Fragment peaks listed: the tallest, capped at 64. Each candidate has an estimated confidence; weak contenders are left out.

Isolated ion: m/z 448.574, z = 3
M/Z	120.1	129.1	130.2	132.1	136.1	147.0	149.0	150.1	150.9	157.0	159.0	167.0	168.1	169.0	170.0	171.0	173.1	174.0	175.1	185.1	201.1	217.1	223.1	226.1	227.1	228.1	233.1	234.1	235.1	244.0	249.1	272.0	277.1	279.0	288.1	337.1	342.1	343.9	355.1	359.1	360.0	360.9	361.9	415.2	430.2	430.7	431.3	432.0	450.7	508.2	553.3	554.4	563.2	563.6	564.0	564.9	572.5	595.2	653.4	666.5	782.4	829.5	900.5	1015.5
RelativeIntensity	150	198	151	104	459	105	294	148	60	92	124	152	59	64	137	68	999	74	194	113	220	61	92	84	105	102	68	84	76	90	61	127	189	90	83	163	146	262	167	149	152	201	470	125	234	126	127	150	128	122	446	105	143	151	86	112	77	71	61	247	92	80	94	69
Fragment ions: 175.1 is y1 +R | 288.1 is y2 +I | 359.1 is y3 +A | 553.3 is y4 +H[Carbamidomethyl] | 666.5 is y5 +I | 829.5 is y6 +Y | 415.2 is y6++ | 900.5 is y7 +A | 450.7 is y7++ | 1015.5 is y8 +D | 508.2 is y8++ | 572.5 is y9++ +Q | 201.1 is b2 +SI | 249.1 is b5-H2O++ | 173.1 is a2 | 223.1 is y5+++ or b4++ | 277.1 is y4++ or y6+++ | 136.1 is Imm-Y | 554.4 is y4 iso1
Proposed sequence: SIQDAYIH[Carbamidomethyl]AIR
Assignment confidence: fairly confident
Competing matches: n/a
Formula: C59H94N18O18; Share of listed intensity explained: 40%; Backbone bonds with an ion: 9 of 10; Neutral mass: 1342.700 Da

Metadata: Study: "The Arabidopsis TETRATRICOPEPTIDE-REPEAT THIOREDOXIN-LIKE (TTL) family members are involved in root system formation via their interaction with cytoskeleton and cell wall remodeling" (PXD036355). The sample was prepared from Arabidopsis thaliana. Recorded for this sample: material: seedlings (2-week-old); extract: anti-GFP immunoprecipitate. The protease used was trypsin. The experiment used Orbitrap Fusion as its mass spectrometer. Expect fragment mass errors of up to 0.5 m/z.